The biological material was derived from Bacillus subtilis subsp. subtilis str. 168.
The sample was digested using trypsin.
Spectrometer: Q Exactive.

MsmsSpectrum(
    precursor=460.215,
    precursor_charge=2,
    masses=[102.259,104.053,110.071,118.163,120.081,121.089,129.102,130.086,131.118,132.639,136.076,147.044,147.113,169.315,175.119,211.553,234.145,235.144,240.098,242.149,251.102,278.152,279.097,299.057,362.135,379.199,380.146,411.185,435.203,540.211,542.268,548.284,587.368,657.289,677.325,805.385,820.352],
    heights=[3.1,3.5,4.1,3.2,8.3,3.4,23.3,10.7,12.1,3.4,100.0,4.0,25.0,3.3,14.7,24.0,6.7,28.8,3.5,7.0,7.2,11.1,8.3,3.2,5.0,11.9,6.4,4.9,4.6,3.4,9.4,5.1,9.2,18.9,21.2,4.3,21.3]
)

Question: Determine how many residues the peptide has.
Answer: 7 residues.

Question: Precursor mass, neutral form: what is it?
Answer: 918.415 Da = 2 × (m/z − 1.00728).

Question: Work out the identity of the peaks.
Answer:
y1	147.113
y2	278.152
y3	379.199
y4	542.268
y5	657.289
y6	820.352
y1-18	129.102
y1-17	130.086
a2	235.144
int. YD-28	251.102
int. YD	279.097
int. DYT-18	362.135
int. DYT	380.146
imm. M	104.053
imm. Y	136.076

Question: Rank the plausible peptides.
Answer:
#1 VYDYTMK, probability 0.99